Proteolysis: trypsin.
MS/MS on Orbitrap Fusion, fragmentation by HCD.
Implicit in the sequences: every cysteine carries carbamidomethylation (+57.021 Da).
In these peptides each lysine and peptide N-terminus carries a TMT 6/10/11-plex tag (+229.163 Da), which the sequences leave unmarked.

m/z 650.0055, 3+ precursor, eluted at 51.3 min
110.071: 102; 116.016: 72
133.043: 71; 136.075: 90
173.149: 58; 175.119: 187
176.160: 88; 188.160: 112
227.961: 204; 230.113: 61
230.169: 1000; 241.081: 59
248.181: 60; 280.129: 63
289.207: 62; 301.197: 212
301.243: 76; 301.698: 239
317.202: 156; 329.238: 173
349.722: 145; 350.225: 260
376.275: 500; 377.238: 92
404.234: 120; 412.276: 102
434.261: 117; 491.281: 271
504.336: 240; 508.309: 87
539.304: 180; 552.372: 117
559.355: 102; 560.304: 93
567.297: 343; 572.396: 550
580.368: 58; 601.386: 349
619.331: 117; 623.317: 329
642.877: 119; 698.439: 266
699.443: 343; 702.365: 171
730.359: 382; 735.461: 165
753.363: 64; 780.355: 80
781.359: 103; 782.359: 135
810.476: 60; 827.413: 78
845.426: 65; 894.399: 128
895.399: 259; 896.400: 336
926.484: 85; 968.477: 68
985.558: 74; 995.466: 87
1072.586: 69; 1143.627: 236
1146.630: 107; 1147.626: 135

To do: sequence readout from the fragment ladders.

For the precursor at m/z 650.0055 in charge state 3+, the neutral mass is 1946.995 Da.

y series, read from the C-terminus, starting from water plus a proton (19.018):
y1 376.275: +357.257 = K(+229.16)
y2 504.336: +128.061 = Q
y3 601.386: +97.050 = P
y4 698.439: +97.053 = P
Last y ion to MH+: 1249.56 = a gap, left open

b series, read from the N-terminus, starting from a proton (1.007):
b1 377.238: +376.231 = F with the terminal +229.16
b2 434.261: +57.023 = G
b3 491.281: +57.020 = G
b5 780.355: +289.074 = a gap that fits C(+57.02) + E (order open)
b6 894.399: +114.044 = N

The complement of y 698.439 lies 356.17 from b 894.399: a gap, left open

These singly charged ions give only part of the sequence: FGG{289.074}N{356.17}PPQK.

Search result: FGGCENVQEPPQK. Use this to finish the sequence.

C[Carbamidomethyl]E weighs 289.073, for the gap of 289.074.
VQE weighs 356.170, for the gap of 356.17.
The whole peptide comes to 1946.993 Da, against 1946.995 measured.

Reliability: 0.99
Peak assignments: [(133.043, "immonium C(cam)"), (230.169, "cleaved tag"), (301.197, "y3^2"), (349.722, "y4^2"), (376.275, "y1"), (377.238, "b1"), (434.261, "b2"), (491.281, "b3"), (504.336, "y2"), (601.386, "y3"), (698.439, "y4"), (780.355, "b5"), (894.399, "b6")]